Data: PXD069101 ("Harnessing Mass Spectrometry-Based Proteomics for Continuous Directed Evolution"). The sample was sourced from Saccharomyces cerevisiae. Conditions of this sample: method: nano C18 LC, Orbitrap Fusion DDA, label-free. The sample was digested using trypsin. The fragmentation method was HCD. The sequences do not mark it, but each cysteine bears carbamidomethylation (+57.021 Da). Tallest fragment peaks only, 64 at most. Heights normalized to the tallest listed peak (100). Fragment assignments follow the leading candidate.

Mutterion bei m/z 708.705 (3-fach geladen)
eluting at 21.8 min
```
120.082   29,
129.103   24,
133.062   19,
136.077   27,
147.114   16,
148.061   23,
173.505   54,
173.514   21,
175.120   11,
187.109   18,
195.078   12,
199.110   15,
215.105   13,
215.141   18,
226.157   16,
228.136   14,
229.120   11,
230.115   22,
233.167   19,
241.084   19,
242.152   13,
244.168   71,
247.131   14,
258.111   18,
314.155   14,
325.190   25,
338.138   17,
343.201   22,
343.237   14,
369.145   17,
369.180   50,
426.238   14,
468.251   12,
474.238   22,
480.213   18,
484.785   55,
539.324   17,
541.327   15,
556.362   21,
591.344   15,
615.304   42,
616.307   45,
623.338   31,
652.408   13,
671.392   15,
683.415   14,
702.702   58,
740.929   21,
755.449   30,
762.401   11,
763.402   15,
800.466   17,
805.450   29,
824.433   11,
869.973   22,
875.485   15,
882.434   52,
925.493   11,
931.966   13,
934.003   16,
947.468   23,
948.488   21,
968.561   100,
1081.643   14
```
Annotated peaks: [(129.103, "y1-H2O+"), (147.114, "y1+"), (226.157, "y2-H2O+"), (230.115, "a2+"), (241.084, "b2-NH3+"), (244.168, "y2+"), (258.111, "b2+"), (343.237, "y3+"), (369.145, "b3-NH3+"), (683.415, "y12++"), (702.702, "precursor-H2O+++"), (740.929, "y13++"), (805.450, "y14++"), (869.973, "y15++"), (882.434, "b15-H2O++"), (925.493, "y16-NH3++"), (931.966, "b16-H2O++"), (934.003, "y16++")]
Peptide matches: {"QEQEEDLLRPVLESDVPK": "strong, 90%"}
Modifications: none; Molecular formula: C91H150N24O34; Theoretical neutral mass: 2123.0746 Da; Matched intensity: 30%; Bond coverage: 8 of 17; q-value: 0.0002; Taxon: Saccharomyces cerevisiae; Measured neutral mass: 2123.093 Da; Residues the ladder does not order: Q1-E2, L7-D15